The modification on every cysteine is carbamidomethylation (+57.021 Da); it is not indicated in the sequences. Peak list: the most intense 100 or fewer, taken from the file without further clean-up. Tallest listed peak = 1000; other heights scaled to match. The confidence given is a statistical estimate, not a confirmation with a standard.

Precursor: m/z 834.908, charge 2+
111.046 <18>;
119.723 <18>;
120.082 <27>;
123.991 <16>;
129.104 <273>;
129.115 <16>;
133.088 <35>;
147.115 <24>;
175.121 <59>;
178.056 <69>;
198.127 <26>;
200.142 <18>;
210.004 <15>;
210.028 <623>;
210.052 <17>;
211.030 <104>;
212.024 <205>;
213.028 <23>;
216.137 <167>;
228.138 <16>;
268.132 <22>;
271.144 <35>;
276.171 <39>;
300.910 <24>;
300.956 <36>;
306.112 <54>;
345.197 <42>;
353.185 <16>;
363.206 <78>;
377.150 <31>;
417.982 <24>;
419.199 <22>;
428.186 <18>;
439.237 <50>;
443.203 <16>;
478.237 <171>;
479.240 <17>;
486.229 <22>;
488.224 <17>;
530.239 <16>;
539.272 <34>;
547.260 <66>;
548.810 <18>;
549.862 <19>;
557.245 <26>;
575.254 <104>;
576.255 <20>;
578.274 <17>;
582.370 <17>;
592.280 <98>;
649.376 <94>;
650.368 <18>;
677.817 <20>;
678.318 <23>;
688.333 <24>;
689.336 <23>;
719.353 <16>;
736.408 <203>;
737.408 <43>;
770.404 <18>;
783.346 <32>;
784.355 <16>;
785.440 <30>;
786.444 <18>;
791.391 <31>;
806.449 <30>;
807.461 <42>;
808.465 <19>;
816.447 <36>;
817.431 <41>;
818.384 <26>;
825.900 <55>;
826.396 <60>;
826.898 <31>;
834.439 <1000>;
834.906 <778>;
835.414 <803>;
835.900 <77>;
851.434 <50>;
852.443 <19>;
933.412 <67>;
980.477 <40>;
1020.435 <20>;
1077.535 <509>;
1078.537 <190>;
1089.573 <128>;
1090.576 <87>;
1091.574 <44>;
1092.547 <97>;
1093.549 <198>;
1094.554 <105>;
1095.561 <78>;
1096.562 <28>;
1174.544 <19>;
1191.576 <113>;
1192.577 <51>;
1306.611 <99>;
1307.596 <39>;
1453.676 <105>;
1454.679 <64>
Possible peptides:
  SKFDNPEDSPIYTR (0.99)
Modified residues: none | Elemental formula: C73H109N19O26 | Intensity explained: 51% | Backbone bonds with an ion: 12 of 13 | Precursor neutral mass: 1667.801 Da | Stretches of unproven order: P10-I11
Identified fragments: 835.414 (prec++ iso1) | 834.906 (prec++) | 1077.535 (y9) | 736.408 (y6) | 1078.537 (y9 iso1) | 478.237 (b4) | 216.137 (b2) | 1191.576 (y10) | 1453.676 (y12) | 575.254 (b5-NH3) | 1306.611 (y11) | 592.280 (b5) | 649.376 (y5) | 363.206 (b3) | 933.412 (b8) | 1454.679 (y12 iso1) | 826.396 (prec-H2O++ iso1) | 175.121 (y1) | 825.900 (prec-H2O++) | 1192.577 (y10 iso1) | 439.237 (y3) | 851.434 (y7) | 737.408 (y6 iso1) | 345.197 (b3-H2O) | 980.477 (y8) | 276.171 (y2) | 539.272 (y9++) | 791.391 (y13++) | 377.150 (internal FDN) | 826.898 (prec-H2O++ iso2) | 120.082 (imm. F) | 818.384 (b7) | 198.127 (b2-H2O) | 576.255 (b5-NH3 iso1) | 1020.435 (b9) | 1174.544 (y10-NH3) | 852.443 (y7 iso1) | 479.240 (b4 iso1) | 129.115 (imm. R)

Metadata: Sample conditions: material: bacterial cells; medium: meat simulation medium; time: exponential growth phase. Cleavage enzyme: trypsin. The instrument was Q Exactive HF-X, and the fragmentation method was HCD.